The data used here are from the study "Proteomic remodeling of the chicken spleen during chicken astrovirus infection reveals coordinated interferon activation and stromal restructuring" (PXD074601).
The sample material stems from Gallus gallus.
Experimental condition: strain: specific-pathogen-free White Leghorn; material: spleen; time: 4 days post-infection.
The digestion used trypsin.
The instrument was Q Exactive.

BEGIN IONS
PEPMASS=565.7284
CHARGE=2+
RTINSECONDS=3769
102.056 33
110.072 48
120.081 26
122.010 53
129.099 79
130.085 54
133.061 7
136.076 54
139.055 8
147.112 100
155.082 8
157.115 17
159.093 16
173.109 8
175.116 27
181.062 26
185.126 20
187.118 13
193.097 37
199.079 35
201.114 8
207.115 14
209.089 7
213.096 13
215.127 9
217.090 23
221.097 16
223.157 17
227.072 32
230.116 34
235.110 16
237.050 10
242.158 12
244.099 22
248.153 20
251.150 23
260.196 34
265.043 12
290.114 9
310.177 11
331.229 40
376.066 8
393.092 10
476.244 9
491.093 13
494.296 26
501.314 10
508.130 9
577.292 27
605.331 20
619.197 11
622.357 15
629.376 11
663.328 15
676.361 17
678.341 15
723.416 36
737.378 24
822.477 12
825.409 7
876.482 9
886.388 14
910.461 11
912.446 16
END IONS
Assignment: EDC(+45.99)DQYALK [secure]
Modified residues: methylthio (MMTS) blocking on C3; Chemical formula: C46H71N11O18S2; Calculated monoisotopic mass: 1129.4420 Da; Matched intensity: 32%; Cleavages seen: 7 of 8; Residues the ladder does not order: E1-D2
Ions assigned: y1 (147.11), y1-NH3 (130.09), imm. Y (136.08), y3 (331.23), y2 (260.20), a1 (102.06), y4 (494.30), y6 (737.38), y5-NH3 (605.33), y5 (622.36), y7 (886.39), b4-H2O (491.09), int C(+45.99)DQ (393.09), b3-H2O (376.07)